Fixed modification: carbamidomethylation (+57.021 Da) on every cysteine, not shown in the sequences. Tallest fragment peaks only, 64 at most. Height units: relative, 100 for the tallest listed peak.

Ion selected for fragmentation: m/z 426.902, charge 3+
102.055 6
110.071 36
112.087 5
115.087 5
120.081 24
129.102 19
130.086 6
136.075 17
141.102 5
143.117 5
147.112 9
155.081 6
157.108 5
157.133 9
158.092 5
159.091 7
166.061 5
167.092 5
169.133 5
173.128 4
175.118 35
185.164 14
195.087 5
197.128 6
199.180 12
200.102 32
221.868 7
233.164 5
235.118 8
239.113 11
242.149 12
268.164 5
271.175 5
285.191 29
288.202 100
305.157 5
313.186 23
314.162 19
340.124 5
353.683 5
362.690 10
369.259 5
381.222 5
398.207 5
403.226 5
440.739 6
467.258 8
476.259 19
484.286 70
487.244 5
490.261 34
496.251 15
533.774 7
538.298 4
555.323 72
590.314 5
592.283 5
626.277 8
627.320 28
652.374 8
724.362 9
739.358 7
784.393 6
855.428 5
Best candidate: RVLDAPHSDLR
Estimated confidence: very high
PTMs: none
Chemical formula: C54H91N19O17
Monoisotopic mass: 1277.6840 Da
Matched intensity: 60%
Residues whose order the peaks leave open: R1-L3
Assigned peaks:
ion	m/z
y1	175.12
y2	288.20
y3	403.23
y4	490.26
y5	627.32
y5++	314.16
y6++	362.69
y7++	398.21
b3	369.26
b4	484.29
b5	555.32
b6	652.37
b9++	496.25
y1-H2O	157.11
y1-NH3	158.09
y2-NH3	271.18
y5-H2O++	305.16
y6-H2O++	353.68
b2-NH3++	120.08
b4-NH3	467.26
b5-NH3	538.30
b9-H2O++	487.24
internal PH	235.12
internal HSD	340.12
immonium H	110.07
immonium R-NH3	112.09

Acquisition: Conditions of this sample: organism: Homo sapiens; material: ancient dental calculus; protein fraction: insoluble (GuHCl). The peptides come from proteins digested with trypsin.